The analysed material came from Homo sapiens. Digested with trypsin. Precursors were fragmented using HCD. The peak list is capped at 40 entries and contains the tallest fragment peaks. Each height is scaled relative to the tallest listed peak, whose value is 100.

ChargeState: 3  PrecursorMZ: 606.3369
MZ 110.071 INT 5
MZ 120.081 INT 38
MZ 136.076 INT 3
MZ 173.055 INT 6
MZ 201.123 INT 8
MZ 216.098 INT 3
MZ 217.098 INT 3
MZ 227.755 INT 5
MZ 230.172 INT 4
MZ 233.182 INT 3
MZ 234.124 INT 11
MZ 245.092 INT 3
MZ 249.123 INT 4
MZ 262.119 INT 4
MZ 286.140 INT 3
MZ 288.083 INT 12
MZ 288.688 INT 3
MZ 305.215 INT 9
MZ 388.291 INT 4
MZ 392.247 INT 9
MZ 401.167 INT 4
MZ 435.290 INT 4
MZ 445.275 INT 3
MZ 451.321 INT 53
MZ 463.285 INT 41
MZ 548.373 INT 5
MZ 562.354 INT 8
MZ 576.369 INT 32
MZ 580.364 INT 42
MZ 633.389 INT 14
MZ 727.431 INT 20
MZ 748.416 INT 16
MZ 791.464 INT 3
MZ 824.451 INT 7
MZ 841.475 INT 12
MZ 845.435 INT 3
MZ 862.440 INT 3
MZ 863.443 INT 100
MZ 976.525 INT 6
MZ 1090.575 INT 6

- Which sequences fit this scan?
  {"[TMTpro]-SALGDDINFEK[TMTpro]": "firm, 99%"}

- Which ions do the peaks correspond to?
  120.081 [imm F]; 173.055 [internal GD]; 234.124 [internal NF-CO]; 262.119 [internal NF]; 286.140 [internal LGD]; 288.083 [internal GDD]; 305.215 [whole tag]; 392.247 [b1]; 401.167 [internal LGDD]; 435.290 [a2]; 445.275 [b2-H2O]; 451.321 [y1]; 463.285 [b2]; 548.373 [a3]; 562.354 [y2-H2O]; 576.369 [b3]; 580.364 [y2]; 633.389 [b4]; 727.431 [y3]; 748.416 [b5]; 824.451 [y4-NH3]; 841.475 [y4]; 845.435 [b6-H2O]; 863.443 [b6]; 976.525 [b7]; 1090.575 [b8]

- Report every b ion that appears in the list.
  b1, b2, b3, b4, b5, b6, b7 and b8.

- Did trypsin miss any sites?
  The peptide contains none.

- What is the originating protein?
  Serum response factor-binding protein 1 (SRFBP1, Q8NEF9), residues 76 to 86.